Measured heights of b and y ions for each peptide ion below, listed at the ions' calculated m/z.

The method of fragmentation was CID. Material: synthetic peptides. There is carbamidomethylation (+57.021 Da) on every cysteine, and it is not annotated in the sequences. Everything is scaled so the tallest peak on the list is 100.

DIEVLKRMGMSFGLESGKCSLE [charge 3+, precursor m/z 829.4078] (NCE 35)
261.145=4 "y2"
348.177=1 "y3"
349.708=1 "b6(2+)"
358.161=18 "b3"
390.681=2 "y7(2+)"
427.758=4 "b7(2+)"
455.203=3 "y8(2+)"
457.229=21 "b4"
493.279=3 "b8(2+)"
508.207=8 "y4"
511.745=4 "y9(2+)"
521.789=5 "b9(2+)"
540.255=4 "y10(2+)"
570.313=14 "b5"
587.310=5 "b10(2+)"
613.790=7 "y11(2+)"
630.826=7 "b11(2+)"
636.302=9 "y5"
657.306=10 "y12(2+)"
693.324=19 "y6"
698.408=25 "b6"
704.360=16 "b12(2+)"
722.826=13 "y13(2+)"
732.871=13 "b13(2+)"
751.337=10 "y14(2+)"
780.356=100 "y7"
789.413=16 "b14(2+)"
854.509=42 "b7"
894.908=27 "y16(2+)"
897.450=25 "b16(2+)"
909.398=27 "y8"
925.961=16 "b17(2+)"
958.955=20 "y17(2+)"
985.550=10 "b8"
990.008=23 "b18(2+)"
1015.497=58 "y18(2+)"
1022.482=14 "y9"
1042.571=9 "b9"
1065.031=38 "y19(2+)"
1070.023=9 "b19(2+)"
1079.504=25 "y10"
1113.539=52 "b20(2+)"
1129.552=33 "y20(2+)"
1170.081=31 "b21(2+)"
1173.612=7 "b10"
1186.095=2 "y21(2+)"
1226.572=6 "y11"
1260.644=2 "b11"
1313.604=6 "y12"
1407.712=2 "b12"
1444.645=1 "y13"
1577.818=1 "b14"
1632.707=1 "y15"

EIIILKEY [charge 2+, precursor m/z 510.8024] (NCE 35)
182.081=23 "y1"
243.134=13 "b2"
311.124=14 "y2"
333.197=1 "y5(2+)"
356.218=10 "b3"
389.739=11 "y6(2+)"
420.265=10 "b7(2+)"
439.219=100 "y3"
446.281=3 "y7(2+)"
469.302=9 "b4"
552.303=70 "y4"
582.386=8 "b5"
665.387=44 "y5"
710.481=29 "b6"
778.471=28 "y6"
839.524=27 "b7"

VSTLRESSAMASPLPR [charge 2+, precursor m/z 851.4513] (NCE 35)
272.172=3 "y2"
385.256=2 "y3"
430.727=2 "b8(2+)"
465.247=3 "y9(2+)"
482.309=9 "y4"
531.766=1 "b10(2+)"
557.341=7 "b5"
569.341=9 "y5"
573.285=2 "y11(2+)"
610.801=2 "b12(2+)"
640.378=20 "y6"
651.335=5 "y12(2+)"
659.327=2 "b13(2+)"
686.383=19 "b6"
707.877=8 "y13(2+)"
715.869=5 "b14(2+)"
758.401=11 "y14(2+)"
764.395=3 "b15(2+)"
771.418=9 "y7"
773.415=4 "b7"
801.917=5 "y15(2+)"
842.455=100 "y8"
860.447=2 "b8"
929.487=9 "y9"
1016.519=25 "y10"
1062.525=6 "b10"
1133.562=6 "b11"
1145.562=23 "y11"
1220.594=12 "b12"
1317.647=2 "b13"
1430.731=13 "b14"
1527.784=5 "b15"

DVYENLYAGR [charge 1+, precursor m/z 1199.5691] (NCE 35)
466.241=2 "y4"
579.325=3 "y5"
621.251=2 "b5"
693.368=27 "y6"
734.336=9 "b6"
822.410=2 "y7"
897.399=1 "b7"
968.436=3 "b8"
985.474=4 "y8"
1084.542=100 "y9"